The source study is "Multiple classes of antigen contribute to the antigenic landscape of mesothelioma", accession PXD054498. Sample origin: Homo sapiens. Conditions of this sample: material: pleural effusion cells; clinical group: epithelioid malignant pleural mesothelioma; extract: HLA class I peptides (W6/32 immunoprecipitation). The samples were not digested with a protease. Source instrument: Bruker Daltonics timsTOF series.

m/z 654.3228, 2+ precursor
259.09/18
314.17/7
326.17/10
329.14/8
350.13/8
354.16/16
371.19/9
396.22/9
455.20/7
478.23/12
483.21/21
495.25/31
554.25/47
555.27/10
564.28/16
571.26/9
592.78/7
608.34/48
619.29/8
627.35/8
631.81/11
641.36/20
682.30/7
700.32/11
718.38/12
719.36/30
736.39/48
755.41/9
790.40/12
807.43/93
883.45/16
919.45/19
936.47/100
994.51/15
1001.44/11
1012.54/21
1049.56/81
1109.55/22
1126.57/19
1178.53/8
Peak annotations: 259.09 (b2), 314.17 (internal IEA), 350.13 (y3-NH3), 354.16 (b3-H2O), 478.23 (y4-NH3), 483.21 (b4-H2O), 495.25 (y4), 554.25 (b5-H2O), 555.27 (b10-NH3++), 608.34 (y5), 682.30 (b6-H2O), 700.32 (b6), 719.36 (y6-NH3), 736.39 (y6), 790.40 (y7-NH3), 807.43 (y7), 919.45 (y8-NH3), 936.47 (y8), 994.51 (b9-H2O), 1012.54 (b9), 1049.56 (y9), 1109.55 (b10-NH3), 1126.57 (b10)
Possible sequences:
1. EEIEAQIKANY - 0.99
PTMs: none
Elemental formula: C57H90N14O21
Calculated mass: 1306.6405 Da
Precursor error: -7.2 ppm
Cleavages seen: 8 of 10
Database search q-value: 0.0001
Protein: 26S proteasome non-ATPase regulatory subunit 9 (PSMD9, O00233)
Protein positions: 31-41
Precursor neutral mass: 1306.631 Da
Order not shown by the fragments: K8-A9